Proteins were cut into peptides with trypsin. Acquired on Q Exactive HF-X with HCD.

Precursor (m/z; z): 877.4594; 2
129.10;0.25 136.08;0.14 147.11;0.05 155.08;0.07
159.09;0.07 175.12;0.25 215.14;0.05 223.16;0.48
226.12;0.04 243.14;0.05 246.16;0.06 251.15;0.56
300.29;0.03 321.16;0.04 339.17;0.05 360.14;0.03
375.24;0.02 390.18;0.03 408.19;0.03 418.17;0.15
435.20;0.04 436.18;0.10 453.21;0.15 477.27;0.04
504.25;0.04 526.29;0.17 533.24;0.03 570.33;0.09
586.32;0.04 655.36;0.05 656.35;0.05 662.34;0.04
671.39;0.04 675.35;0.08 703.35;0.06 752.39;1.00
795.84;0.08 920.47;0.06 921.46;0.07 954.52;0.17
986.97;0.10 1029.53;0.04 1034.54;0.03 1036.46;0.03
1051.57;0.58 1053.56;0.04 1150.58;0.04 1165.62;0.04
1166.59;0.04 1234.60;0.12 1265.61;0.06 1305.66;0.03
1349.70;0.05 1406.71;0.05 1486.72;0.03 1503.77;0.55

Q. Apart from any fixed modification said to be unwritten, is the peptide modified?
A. No, none.

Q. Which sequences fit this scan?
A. HLPGPSNPPWTPVGAAR
Posterior probability: 99%

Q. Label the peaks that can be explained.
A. 175.12: y1, 246.16: y2, 570.33: y6, 671.39: y7, 954.52: y9, 1051.57: y10, 526.29: y10++, 1165.62: y11, 1349.70: y13, 675.35: y13++, 1406.71: y14, 1503.77: y15, 752.39: y15++, 251.15: b2, 703.35: b7, 1034.54: y10-NH3, 223.16: a2, 155.08: PG internal, 339.17: PGPS internal, 453.21: PGPSN internal, 159.09: immonium W